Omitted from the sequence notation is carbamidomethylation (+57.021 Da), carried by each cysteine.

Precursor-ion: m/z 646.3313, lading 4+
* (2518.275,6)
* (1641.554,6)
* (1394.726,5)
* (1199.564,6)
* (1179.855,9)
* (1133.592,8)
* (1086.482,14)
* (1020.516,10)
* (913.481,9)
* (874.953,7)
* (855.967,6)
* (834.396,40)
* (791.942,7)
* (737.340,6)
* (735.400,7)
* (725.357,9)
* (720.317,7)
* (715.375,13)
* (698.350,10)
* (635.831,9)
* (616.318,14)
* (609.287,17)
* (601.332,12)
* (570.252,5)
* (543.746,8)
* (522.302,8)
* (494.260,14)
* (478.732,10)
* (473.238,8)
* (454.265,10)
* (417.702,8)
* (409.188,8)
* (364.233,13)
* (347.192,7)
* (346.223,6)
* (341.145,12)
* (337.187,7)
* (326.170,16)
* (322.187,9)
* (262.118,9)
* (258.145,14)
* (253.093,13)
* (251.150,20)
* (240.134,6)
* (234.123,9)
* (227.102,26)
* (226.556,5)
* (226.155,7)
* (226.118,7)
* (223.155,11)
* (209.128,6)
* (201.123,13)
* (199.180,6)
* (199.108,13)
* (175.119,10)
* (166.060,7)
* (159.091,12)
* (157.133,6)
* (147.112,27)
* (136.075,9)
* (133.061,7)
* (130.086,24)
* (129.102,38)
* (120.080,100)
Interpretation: KPEVFNFSAIHLIHDPQDFAEK
Conf.: secure
Chemical formula: C120H176N30O34 | Calculated mass: 2581.2965 Da | Mass error: -0.2 ppm | Backbone bonds with an ion: 15 of 21 | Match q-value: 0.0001 | Taxon: Homo sapiens | Observed mass: 2581.296 Da
Fragment assignments:
m/z 147.112: y1
m/z 347.192: y3
m/z 494.260: y4
m/z 609.287: y5
m/z 737.340: y6
m/z 834.396: y7
m/z 417.702: y7++
m/z 1086.482: y9
m/z 543.746: y9++
m/z 1199.564: y10
m/z 725.357: y12++
m/z 226.155: b2
m/z 454.265: b4
m/z 601.332: b5
m/z 715.375: b6
m/z 1020.516: b9
m/z 1133.592: b10
m/z 635.831: b11++
m/z 874.953: b15++
m/z 129.102: y1-H2O
m/z 130.086: y1-NH3
m/z 258.145: y2-H2O
m/z 720.317: y6-NH3
m/z 409.188: y7-NH3++
m/z 209.128: b2-NH3
m/z 337.187: b3-H2O
m/z 698.350: b6-NH3
m/z 199.108: internal PE-CO
m/z 223.155: internal IH-CO
m/z 226.118: internal PQ
m/z 227.102: internal PE
m/z 234.123: internal FN-CO
m/z 251.150: internal IH
m/z 253.093: internal HD
m/z 262.118: internal FN
m/z 322.187: internal AIH
m/z 326.170: internal PEV
m/z 341.145: internal DPQ
m/z 364.233: internal IHL
m/z 473.238: internal PEVF
m/z 120.080: immonium F

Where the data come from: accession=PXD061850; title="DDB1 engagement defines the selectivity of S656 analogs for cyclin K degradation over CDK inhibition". Species: Homo sapiens. Experimental condition: strain: OCI-AML5; material: cells. Protease for the digest: trypsin. Measured on Q Exactive HF (HCD).